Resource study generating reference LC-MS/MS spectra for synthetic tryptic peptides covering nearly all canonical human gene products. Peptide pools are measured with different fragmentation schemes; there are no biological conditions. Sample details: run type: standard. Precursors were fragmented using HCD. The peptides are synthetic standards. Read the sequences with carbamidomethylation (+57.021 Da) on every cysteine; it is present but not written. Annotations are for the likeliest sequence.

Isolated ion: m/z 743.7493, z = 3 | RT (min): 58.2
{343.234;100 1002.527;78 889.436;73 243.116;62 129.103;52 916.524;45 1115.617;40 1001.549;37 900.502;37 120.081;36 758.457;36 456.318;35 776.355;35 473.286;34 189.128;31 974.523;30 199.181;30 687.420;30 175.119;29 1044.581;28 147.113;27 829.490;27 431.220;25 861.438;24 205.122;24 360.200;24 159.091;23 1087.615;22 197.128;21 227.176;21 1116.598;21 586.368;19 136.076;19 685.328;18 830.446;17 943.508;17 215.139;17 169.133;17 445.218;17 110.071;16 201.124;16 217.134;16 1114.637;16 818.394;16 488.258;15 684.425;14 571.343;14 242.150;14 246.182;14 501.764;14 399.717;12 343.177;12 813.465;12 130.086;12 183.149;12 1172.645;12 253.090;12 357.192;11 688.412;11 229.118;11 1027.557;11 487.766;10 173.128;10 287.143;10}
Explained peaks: 147.113 is y1 +K; 246.182 is y2 +V; 343.234 is y3 +P; 456.318 is y4 +L; 571.343 is y5 +D; 684.425 is y6 +I; 813.465 is y7 +E; 900.502 is y8 +S; 1001.549 is y9 +T; 1114.637 is y10 +L; 776.355 is b7; 889.436 is b8 +L; 445.218 is b8^2; 1002.527 is b9 +L; 501.764 is b9^2; 1115.617 is b10 +L; 129.103 is y1-18; 130.086 is y1-17; 861.438 is a8; 974.523 is a9; 1087.615 is a10; 120.081 is immonium F
Match: APRGFSCLLLLTSEIDLPVK
Estimated confidence: confident, 99%
Molecular formula: C101H169N25O29S; Error: +1.0 ppm; Matched intensity: 46%; Precursor neutral mass: 2228.226 Da; Order not fixed by the main ion series: A1-C7
Apparently also in the isolation window: LDKMVGWLLQQSAATLLANR, 3+, precursor 743.41. Ions: 175.119 is y1; 229.118 is b2; 360.200 is y3; 473.286 is y4; 586.368 is y5; 687.420 is y6; 758.457 is y7; 829.490 is y8; 916.524 is y9; 943.508 is b8; 1044.581 is y10; 1172.645 is y11